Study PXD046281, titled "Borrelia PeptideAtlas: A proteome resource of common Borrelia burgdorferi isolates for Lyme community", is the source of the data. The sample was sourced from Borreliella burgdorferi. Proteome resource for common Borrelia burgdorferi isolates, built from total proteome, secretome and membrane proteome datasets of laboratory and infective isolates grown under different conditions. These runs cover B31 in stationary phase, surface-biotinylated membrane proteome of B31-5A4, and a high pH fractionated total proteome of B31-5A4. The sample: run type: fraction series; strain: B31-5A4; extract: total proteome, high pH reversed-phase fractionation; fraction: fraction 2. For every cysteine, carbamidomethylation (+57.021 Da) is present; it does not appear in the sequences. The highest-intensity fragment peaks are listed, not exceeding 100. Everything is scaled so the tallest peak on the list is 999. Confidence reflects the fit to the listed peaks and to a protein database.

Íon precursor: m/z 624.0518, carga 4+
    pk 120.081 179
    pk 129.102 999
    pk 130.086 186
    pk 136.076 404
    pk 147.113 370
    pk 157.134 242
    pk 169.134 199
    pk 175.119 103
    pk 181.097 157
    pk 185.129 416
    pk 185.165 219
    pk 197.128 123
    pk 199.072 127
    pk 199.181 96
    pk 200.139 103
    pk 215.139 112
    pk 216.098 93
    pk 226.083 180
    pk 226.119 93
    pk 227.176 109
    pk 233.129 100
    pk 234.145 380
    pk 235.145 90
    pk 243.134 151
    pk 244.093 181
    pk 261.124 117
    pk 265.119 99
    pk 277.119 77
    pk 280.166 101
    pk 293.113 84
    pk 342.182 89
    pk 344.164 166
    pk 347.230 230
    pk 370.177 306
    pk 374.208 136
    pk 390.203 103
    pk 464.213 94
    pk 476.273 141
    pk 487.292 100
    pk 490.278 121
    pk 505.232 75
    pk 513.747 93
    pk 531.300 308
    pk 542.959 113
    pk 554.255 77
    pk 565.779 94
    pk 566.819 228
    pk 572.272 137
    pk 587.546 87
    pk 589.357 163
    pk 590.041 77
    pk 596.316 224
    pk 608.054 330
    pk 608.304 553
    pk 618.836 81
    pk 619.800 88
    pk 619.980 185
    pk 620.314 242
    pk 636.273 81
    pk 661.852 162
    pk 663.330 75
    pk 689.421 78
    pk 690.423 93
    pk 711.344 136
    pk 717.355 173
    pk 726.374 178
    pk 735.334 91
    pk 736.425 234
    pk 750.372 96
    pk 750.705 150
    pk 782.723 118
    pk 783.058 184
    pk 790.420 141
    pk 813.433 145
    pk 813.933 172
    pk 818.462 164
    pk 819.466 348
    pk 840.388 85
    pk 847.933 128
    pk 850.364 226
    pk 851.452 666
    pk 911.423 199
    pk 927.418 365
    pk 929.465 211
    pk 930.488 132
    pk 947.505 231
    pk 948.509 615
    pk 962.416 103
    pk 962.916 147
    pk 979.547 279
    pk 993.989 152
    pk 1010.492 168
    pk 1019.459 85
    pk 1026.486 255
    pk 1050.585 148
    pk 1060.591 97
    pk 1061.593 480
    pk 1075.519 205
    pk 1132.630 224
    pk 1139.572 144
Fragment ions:
- 147.113: y1 +K
- 234.145: y2 +S
- 347.230: y3 +L
- 476.273: y4 +E
- 589.357: y5 +L
- 736.425: y6 +F
- 851.452: y7 +D
- 979.547: y8 +K
- 490.278: y8²⁺
- 1050.585: y9 +A
- 661.852: y12²⁺ +SNA
- 726.374: y13²⁺ +E
- 790.420: y14²⁺ +K
- 847.933: y15²⁺ +D
- 929.465: y16²⁺ +Y
- 619.980: y16³⁺
- 993.989: y17²⁺ +E
- 1075.519: y18²⁺ +Y
- 717.355: y18³⁺
- 750.372: y19³⁺ +V
- 782.723: y20³⁺ +P
- 344.164: b3 +M[Oxidation]PV
- 636.273: b5 +YE
- 129.102: y1-H2O
- 130.086: y1-NH3
- 181.097: b2-CH4SO
- 280.166: b3-CH4SO
- 572.272: b5-CH4SO
- 735.334: b6-CH4SO
- 850.364: b7-CH4SO
- 608.054: p-CH4SO⁴⁺
- 619.800: p-NH3⁴⁺
- 390.203: int(FLE)
- 505.232: int(DFLE)
- 120.081: immonium F
- 136.076: immonium Y
- 235.145: y2 13C
- 608.304: p-CH4SO⁴⁺ 13C
- 620.314: y16³⁺ 13C
- 750.705: y19³⁺ 13C
- 783.058: y20³⁺ 13C
Hits: {"M[Oxidation]PVYEYDKESNAAKDFLELSK": "99%"}
PTMs: oxidation on M1 | Theoretical neutral mass: 2492.1781 Da | Precursor mass error: -0.0 ppm | Neutral mass: 2492.178 Da | Order taken from the database: S10-A12